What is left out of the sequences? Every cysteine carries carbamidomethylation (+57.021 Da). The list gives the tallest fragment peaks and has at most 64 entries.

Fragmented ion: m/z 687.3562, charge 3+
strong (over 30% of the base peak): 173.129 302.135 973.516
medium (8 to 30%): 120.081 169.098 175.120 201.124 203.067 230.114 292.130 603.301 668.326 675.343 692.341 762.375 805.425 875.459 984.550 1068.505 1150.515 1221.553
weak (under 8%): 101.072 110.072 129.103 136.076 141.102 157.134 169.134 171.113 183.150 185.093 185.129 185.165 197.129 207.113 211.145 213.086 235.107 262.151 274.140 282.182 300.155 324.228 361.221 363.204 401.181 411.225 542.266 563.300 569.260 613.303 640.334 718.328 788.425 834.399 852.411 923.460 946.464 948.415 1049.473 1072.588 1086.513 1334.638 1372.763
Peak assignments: y1 at 175.120; y5 at 603.301; y6 at 718.328; y8 at 948.415; y9 at 1049.473; y10 at 1150.515; y11 at 1221.553; y12 at 1334.638; b2 at 201.124; a2 at 173.129; internal-ATT at 274.140; internal-GFS at 292.130; internal-TTP at 300.155; internal-PLL at 324.228; H immonium at 110.072; F immonium at 120.081
Putative IDs:
- TVLTTPLLATTTEDGFSHR | fairly high, 90%
PTMs: none
Mass error: -5.7 ppm
Explained intensity: 25%
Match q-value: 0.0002
From protein: SpoOJ or ParA or ParB or repB family protein (SRIMR7_32205, A0ABY3ZAM0)
Location: 164-182
Organism: Streptomyces rimosus

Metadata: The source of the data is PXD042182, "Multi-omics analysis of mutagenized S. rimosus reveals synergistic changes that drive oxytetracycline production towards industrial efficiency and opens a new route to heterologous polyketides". The sample was sourced from Streptomyces rimosus subsp. rimosus. The sample: material: cells. The sample was digested using trypsin. The instrument used was Q Exactive HF. Fragments with a clear isotope pattern were recalculated as singly charged ions.